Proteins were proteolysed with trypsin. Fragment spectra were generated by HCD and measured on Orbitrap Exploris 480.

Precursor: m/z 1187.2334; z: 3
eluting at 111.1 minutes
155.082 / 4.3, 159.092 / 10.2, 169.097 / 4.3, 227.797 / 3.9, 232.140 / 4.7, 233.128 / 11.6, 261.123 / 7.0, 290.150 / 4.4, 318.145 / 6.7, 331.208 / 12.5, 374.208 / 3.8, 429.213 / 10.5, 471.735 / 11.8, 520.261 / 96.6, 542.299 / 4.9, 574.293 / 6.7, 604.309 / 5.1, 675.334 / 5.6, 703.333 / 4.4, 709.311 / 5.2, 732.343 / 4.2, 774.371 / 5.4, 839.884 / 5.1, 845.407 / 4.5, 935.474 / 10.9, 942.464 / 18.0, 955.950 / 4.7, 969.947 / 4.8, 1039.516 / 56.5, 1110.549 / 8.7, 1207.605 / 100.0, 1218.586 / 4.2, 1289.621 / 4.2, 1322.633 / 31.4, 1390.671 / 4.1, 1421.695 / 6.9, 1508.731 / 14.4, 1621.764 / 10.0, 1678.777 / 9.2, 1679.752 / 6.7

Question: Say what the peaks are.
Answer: 155.08 PG internal | 159.09 immonium W | 169.10 PA internal | 232.14 y2 | 233.13 PY-CO internal | 261.12 PY internal | 318.15 GPY internal | 331.21 y3 | 374.21 PYL internal | 429.21 b3 | 471.74 y9++ | 520.26 y10++ | 542.30 b4 | 574.29 y5 | 604.31 y12++ | 675.33 PYLSVD internal | 703.33 y6 | 774.37 y7 | 839.88 b15++ | 845.41 y8 | 935.47 b7 | 942.46 y9 | 969.95 b17++ | 1039.52 y10 | 1110.55 y11 | 1207.61 y12 | 1218.59 b10 | 1289.62 b11 | 1322.63 y13 | 1390.67 b12 | 1421.70 y14 | 1508.73 y15 | 1678.78 b15

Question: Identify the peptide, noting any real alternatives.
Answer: LEWLQQHPGEATC[Carbamidomethyl]AGPYLSVDPAPPAAEQDVGR
ID confidence: 99%
Other possibilities: nothing close

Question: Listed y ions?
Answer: y2, y3, y5, y6, y7, y8, y9, y10, y11, y12, y13, y14 and y15.